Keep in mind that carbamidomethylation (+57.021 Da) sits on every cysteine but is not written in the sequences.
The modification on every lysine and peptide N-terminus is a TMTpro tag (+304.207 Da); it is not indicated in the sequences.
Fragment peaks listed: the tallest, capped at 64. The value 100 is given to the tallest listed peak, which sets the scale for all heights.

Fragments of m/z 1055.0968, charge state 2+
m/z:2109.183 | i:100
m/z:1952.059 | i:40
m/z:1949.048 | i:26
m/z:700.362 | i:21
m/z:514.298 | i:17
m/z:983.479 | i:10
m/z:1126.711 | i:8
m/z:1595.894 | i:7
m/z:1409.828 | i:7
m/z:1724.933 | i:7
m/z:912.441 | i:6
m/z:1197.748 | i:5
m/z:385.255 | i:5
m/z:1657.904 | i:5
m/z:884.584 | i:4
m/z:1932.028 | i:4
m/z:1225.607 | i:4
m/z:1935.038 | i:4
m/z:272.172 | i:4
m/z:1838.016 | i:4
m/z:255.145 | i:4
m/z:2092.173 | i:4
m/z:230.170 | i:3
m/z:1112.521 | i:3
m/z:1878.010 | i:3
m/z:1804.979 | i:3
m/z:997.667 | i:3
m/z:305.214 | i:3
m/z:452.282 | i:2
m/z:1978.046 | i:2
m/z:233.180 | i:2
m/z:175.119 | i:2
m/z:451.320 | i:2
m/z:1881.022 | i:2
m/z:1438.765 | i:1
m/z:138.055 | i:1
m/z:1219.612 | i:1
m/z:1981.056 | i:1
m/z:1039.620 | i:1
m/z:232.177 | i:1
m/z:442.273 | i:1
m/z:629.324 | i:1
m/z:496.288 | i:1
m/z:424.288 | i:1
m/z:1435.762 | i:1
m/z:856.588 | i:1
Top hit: FKLEAPDADELPR
Conf.: 99%
Monoisotopic mass: 2108.1763 Da
Bond coverage: 11 of 12
Protein's organism: Rattus norvegicus
Precursor neutral mass: 2108.179 Da
Identified fragments:
y1 175.12
y2-NH3 255.15
y2 272.17
cleaved tag 305.21
y3 385.26
a1 424.29
b1 452.28
y4-H2O 496.29
y4 514.30
y5 629.32
y6 700.36
a2 856.59
b2 884.58
y8 912.44
y9 983.48
b3 997.67
y10 1112.52
b4 1126.71
b5 1197.75
y11 1225.61
b7 1409.83
b9 1595.89
y12 1657.90
b10 1724.93
b11 1838.02
p 2109.18

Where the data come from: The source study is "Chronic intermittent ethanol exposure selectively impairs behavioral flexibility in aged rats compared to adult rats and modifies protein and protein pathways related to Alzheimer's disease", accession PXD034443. Sample origin: Rattus norvegicus. Recorded for this sample: material: hippocampus; time: aged (70 weeks old at start); tmt mix: ethanol gavage and water gavage rats; fraction: 17. Cleaved with trypsin. Measurements were performed with Q Exactive HF as the instrument.